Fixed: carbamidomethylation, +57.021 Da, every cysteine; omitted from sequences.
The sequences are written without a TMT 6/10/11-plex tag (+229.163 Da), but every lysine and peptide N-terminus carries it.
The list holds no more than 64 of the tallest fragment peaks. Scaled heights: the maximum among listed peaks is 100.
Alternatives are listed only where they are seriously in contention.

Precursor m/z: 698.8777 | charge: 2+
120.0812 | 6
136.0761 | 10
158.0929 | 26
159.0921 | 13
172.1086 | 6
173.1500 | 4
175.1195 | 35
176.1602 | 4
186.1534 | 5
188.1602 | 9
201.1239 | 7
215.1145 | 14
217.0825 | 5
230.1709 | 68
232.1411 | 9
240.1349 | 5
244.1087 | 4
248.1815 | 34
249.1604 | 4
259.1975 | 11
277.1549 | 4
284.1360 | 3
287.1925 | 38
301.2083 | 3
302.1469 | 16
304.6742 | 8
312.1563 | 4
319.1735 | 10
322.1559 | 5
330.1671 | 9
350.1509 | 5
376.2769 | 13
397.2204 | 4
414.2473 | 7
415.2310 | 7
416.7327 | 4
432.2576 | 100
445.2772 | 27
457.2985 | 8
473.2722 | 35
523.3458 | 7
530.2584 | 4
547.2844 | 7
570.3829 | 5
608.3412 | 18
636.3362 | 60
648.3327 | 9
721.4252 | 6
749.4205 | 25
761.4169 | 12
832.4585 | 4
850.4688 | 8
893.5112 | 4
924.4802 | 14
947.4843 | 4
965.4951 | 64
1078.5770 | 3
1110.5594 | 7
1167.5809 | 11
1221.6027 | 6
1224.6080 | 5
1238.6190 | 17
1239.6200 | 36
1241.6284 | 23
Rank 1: GWYLTDLSGR - 99%
Formula: C61[13C]4H98N15[15N]O18; Cleavages seen: 9 of 9; Taxon: Mus musculus; Residues whose order the peaks leave open: none
Peak assignments:
- 136.08: imm(Y)
- 158.09: y1-NH3
- 159.09: imm(W)
- 175.12: y1
- 201.12: int. LS
- 215.11: y2-NH3
- 217.08: int. TD
- 230.17: whole tag
- 232.14: y2
- 249.16: int. YL-CO
- 259.20: a1
- 277.15: int. YL
- 287.19: b1
- 302.15: y3-NH3
- 312.16: int. LTD-H2O
- 319.17: y3
- 322.16: int. WY-CO
- 330.17: int. LTD
- 350.15: int. WY
- 414.25: y4-H2O
- 415.23: y4-NH3
- 432.26: y4
- 445.28: a2
- 473.27: b2
- 530.26: y5-NH3
- 547.28: y5
- 608.34: a3
- 636.34: b3
- 648.33: y6
- 721.43: a4
- 749.42: b4
- 761.42: y7
- 832.46: b5-H2O
- 850.47: b5
- 924.48: y8
- 947.48: b6-H2O
- 965.50: b6
- 1078.58: b7
- 1110.56: y9

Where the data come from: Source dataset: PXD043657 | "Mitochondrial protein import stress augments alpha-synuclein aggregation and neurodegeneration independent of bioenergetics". The sample was prepared from Mus musculus. Sample details: material: spinal cord, Triton X-100 insoluble fraction; extract: 0.5% Triton X-100 insoluble fraction. Cleavage enzyme: trypsin. Instrument for these spectra: Orbitrap Fusion Lumos.